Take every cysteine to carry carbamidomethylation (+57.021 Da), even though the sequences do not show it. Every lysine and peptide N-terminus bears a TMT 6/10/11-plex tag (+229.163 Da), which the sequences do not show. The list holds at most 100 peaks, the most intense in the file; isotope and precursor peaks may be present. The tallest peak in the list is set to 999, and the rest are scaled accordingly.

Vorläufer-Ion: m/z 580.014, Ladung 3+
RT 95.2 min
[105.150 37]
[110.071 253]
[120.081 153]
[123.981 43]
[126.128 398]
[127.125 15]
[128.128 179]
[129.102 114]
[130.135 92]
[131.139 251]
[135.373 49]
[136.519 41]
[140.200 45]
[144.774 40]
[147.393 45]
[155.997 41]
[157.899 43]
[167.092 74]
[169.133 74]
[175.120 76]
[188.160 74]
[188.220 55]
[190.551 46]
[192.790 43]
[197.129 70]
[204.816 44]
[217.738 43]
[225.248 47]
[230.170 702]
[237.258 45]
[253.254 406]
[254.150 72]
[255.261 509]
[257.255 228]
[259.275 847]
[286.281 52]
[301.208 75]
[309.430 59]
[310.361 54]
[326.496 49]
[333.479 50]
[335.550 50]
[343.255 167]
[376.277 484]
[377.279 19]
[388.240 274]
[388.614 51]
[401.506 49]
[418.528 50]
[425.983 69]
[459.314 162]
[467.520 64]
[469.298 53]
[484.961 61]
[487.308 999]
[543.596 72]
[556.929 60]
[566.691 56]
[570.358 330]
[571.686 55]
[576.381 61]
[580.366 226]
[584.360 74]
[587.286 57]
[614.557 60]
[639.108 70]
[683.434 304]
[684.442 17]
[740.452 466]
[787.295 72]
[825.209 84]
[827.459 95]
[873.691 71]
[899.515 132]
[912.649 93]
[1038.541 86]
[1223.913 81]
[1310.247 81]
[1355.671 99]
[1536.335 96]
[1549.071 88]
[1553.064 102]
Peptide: ASVPVGVSELGHK, probability 0.99
Elemental formula: C72[13C]8H134N18[15N]2O22
Backbone bonds with an ion: 9 of 12
Order not fixed by the main ion series: S8-L10, G11-H12
Assigned peaks:
110.071  immonium H
126.128  tag reporter
127.125  tag reporter
128.128  tag reporter
130.135  tag reporter
131.139  tag reporter
230.170  whole tag
254.150  internal-PVG
301.208  b1
376.277  y1
377.279  y1 isotope
388.240  b2
459.314  a3
469.298  b3-H2O
487.308  b3
570.358  y3
584.360  b4
683.434  b5
684.442  b5 isotope
740.452  b6
899.515  y6

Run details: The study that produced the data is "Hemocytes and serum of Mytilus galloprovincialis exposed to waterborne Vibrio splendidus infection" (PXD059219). Origin (species): Mytilus galloprovincialis. The digest was prepared with trypsin. Spectra were acquired on LTQ Orbitrap Elite.